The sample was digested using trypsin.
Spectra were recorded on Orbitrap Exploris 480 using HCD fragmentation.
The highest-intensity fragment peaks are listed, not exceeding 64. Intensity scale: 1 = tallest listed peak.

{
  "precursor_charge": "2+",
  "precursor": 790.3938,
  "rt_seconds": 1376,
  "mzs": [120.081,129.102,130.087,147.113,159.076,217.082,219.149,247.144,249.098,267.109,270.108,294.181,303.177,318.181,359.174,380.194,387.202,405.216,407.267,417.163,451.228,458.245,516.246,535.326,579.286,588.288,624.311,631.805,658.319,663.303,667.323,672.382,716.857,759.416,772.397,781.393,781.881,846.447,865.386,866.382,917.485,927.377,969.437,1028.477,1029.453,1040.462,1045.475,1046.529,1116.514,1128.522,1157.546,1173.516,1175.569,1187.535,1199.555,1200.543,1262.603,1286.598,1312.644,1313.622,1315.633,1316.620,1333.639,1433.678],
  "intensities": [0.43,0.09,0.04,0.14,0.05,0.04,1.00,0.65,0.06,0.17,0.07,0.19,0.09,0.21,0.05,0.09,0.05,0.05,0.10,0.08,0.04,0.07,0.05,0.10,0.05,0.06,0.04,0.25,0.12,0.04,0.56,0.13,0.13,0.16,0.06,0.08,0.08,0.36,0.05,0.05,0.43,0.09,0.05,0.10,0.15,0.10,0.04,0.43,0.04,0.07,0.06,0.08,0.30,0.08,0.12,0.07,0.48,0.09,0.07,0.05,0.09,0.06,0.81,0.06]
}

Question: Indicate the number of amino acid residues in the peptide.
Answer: 14 residues.

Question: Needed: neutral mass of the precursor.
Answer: Multiplying (m/z − 1.00728) by 2 gives a neutral mass of 1578.773 Da.

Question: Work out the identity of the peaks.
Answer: Imm-F 120.081, y1-H2O+ 129.102, y1-NH3+ 130.087, y1+ 147.113, AS internal 159.076, SE internal 217.082, a2+ 219.149, b2+ 247.144, y2+ 294.181, b3+ 318.181, b4-H2O+ 387.202, b4+ 405.216, y3+ 407.267, ASEE internal 417.163, b5-H2O+ 516.246, y4+ 535.326, y10-H2O++ 579.286, y10++ 588.288, y11++ 631.805, y12-H2O++ 658.319, b6+ 663.303, y12++ 667.323, y5+ 672.382, y13++ 716.857, y6+ 759.416, precursor-H2O++ 781.393, precursor-NH3++ 781.881, y7+ 846.447, y8+ 917.485, y9+ 1046.529, b11+ 1173.516, y10+ 1175.569, y11+ 1262.603, b12+ 1286.598, y12-H2O+ 1315.633, y12-NH3+ 1316.620, y12+ 1333.639, b13+ 1433.678

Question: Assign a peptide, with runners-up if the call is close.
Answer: {"FVASEEASSHQLFK": "almost certain, 99%"}

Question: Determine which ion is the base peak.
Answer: The peak at m/z 219.149 comes from a2+, that is, the first 2 residues (FV), charge 1+, minus CO.

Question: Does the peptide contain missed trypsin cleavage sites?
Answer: No missed cleavages.

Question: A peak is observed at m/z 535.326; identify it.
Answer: m/z 535.326 represents y4+, namely the last 4 residues (QLFK), charge 1+.